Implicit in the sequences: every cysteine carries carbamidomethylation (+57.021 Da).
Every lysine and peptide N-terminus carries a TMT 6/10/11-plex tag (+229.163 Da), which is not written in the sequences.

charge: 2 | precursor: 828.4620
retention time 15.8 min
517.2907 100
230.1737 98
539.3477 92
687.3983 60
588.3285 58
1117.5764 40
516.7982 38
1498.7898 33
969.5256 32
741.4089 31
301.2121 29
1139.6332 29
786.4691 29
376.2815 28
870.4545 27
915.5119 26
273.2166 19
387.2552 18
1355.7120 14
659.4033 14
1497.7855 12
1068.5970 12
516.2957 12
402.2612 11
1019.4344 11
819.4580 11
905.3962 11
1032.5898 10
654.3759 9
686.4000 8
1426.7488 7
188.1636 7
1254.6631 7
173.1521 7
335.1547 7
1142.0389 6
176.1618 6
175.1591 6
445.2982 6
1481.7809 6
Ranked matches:
#1 ATDAVVESDYK	firm
Chemical formula: C67[13C]8H120N14[15N]2O25
Theoretical neutral mass: 1654.8820 Da
Error: +16.6 ppm
Bonds covered: 10 of 10
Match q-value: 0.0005
Measured neutral mass: 1654.909 Da
Peptide ends: one end was not made by the enzyme
Residues whose order the peaks leave open: none
Fragment annotation:
intact tag	230.1737
a(1)	273.2166
b(1)	301.2121
y(1)	376.2815
b(2)	402.2612
b(3)	517.2907
y(2)	539.3477
b(4)	588.3285
y(3)	654.3759
a(5)	659.4033
b(5)	687.3983
y(4)	741.4089
b(6)	786.4691
p-18^2	819.4580
y(5)	870.4545
b(7)	915.5119
y(6)	969.5256
y(7)	1068.5970
b(9)	1117.5764
y(8)	1139.6332
y(9)	1254.6631
y(10)	1355.7120

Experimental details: The sample under study is from Arabidopsis thaliana. The study compares the proteome response to endoplasmic reticulum stress, induced by tunicamycin, in seedlings of two Arabidopsis ecotypes (Col and Ler) differing in stress sensitivity, with a bzip28 bzip60 double mutant in the Col background as a further control. Untreated and treated seedlings were analysed in three biological replicates using TMT isobaric labelling, so each run holds a mix of conditions. Sample conditions: material: whole seedlings. Digestion of the proteins employed trypsin. The mass spectrometer used was Q Exactive, with HCD as the fragmentation method.